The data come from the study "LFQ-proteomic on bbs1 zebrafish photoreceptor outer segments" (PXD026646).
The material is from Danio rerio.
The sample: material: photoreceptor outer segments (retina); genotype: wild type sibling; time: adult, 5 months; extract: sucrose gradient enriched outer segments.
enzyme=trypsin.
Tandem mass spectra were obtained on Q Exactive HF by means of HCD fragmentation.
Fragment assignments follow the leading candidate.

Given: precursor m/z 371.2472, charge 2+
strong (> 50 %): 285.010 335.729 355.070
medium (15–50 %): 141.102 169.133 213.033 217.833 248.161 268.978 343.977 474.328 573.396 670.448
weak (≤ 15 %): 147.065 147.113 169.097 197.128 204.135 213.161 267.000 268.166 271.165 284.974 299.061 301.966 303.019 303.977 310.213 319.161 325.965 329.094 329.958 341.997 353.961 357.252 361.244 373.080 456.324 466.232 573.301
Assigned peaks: y1 at 147.113 | y2 at 248.161 | y3 at 361.244 | y4 at 474.328 | y5 at 573.396 | y6 at 670.448 | y6^2 at 335.729 | b2 at 169.097 | b3 at 268.166 | a2 at 141.102 | internal PVL at 310.213
Ranking:
1) APVLITK (very strong, 99%)
Modifications: none
Elemental formula: C35H64N8O9
Monoisotopic mass: 740.4796 Da
Bond coverage: 6 of 6
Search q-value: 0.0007
From protein: NAD(P) transhydrogenase, mitochondrial isoform X1 (nnt, A0AC58I8H8)
Species: Danio rerio
Observed mass: 740.480 Da
Residues whose order the peaks leave open: none